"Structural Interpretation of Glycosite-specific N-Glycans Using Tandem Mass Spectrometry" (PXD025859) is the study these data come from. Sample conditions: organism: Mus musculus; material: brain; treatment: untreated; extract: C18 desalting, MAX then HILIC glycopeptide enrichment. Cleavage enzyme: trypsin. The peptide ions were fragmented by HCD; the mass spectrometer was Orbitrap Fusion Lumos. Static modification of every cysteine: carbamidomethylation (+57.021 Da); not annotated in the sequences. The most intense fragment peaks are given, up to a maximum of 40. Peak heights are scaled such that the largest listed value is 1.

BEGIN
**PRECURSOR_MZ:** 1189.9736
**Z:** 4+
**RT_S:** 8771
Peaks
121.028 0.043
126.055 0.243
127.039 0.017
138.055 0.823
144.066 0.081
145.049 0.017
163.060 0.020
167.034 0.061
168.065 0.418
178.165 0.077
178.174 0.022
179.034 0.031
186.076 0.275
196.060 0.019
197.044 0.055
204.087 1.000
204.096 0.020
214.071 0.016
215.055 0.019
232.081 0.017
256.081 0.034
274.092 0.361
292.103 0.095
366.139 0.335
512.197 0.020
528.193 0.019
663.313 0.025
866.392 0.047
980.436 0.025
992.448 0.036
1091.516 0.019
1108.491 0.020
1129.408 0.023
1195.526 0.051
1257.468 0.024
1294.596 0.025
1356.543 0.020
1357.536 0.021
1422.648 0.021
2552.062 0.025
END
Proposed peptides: not identified